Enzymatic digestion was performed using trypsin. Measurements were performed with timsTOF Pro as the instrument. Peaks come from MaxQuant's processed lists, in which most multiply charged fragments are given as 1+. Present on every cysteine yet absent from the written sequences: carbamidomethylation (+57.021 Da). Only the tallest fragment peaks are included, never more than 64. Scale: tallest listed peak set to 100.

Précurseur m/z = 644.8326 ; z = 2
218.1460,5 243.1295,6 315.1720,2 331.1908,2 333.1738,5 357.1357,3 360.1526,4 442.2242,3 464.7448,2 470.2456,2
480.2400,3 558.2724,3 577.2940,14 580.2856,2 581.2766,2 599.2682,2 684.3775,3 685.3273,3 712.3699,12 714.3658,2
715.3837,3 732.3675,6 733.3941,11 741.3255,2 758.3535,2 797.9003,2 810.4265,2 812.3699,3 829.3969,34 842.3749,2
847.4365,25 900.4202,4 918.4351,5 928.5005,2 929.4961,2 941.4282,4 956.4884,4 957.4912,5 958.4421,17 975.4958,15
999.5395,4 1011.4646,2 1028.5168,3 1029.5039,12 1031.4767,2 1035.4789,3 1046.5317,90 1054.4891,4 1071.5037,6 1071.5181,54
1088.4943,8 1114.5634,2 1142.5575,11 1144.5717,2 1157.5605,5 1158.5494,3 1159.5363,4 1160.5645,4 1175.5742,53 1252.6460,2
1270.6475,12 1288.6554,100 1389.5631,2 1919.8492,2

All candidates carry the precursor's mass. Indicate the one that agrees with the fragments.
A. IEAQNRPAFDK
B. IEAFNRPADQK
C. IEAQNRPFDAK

C = IEAQNRPFDAK.

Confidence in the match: 99%
Marked peaks:
218.1460	y2
333.1738	y3
480.2400	y4
577.2940	y5
733.3941	y6
847.4365	y7
975.4958	y8
1046.5317	y9
1175.5742	y10
243.1295	b2
442.2242	b4
712.3699	b6
956.4884	b8
1071.5181	b9
1142.5575	b10
715.3837	y6-H2O
957.4912	y8-H2O
1028.5168	y9-H2O
1029.5039	y9-NH3
1157.5605	y10-H2O
1158.5494	y10-NH3
1054.4891	b9-NH3
684.3775	a6
1114.5634	a10
1288.6554	precursor
360.1526	PFD internal
470.2456	AQNR internal